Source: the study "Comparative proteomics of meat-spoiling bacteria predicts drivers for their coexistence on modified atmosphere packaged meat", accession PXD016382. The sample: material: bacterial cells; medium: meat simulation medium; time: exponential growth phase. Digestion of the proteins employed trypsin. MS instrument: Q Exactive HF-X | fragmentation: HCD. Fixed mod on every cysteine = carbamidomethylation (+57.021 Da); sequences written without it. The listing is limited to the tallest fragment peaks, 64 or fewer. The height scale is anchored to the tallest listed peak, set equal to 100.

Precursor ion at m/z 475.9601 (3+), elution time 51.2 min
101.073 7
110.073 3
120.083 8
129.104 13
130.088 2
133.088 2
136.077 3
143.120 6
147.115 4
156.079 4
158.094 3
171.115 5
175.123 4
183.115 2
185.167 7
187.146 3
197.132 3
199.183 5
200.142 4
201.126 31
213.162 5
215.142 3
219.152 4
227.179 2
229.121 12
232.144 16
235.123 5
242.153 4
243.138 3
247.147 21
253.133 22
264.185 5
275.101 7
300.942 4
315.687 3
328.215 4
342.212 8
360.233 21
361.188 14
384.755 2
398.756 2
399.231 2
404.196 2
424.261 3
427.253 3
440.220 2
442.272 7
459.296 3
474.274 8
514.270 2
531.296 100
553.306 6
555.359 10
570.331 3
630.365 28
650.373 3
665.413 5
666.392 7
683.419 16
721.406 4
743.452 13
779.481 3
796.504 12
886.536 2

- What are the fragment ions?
  y5 at 531.296, y6 at 630.365, b6 at 683.419, y2 at 232.144, y3 at 361.188, y7 at 743.452, b7 at 796.504, b5 at 555.359, y4 at 474.274, b6++ at 342.212, imm Q at 101.073, internal-LV-CO at 185.167, b6-NH3 at 666.392, b4 at 442.272, internal-GL-CO at 143.120, internal-GL at 171.115, b6-H2O at 665.413, internal-LI-CO at 199.183, internal-LV at 213.162, y1 at 175.123, b2 at 200.142, internal-IQ at 242.153, b4-H2O at 424.261, internal-EL at 243.138, b7-NH3 at 779.481, internal-EL-CO at 215.142, y1-NH3 at 158.094, y8-H2O++ at 427.253, y6++ at 315.687, internal-VGLE at 399.231, internal-LI at 227.179, b7++ at 398.756, y5-NH3 at 514.270, b2-NH3 at 183.115

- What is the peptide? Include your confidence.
  AKELIQLVGLEGR
Reliability: 0.98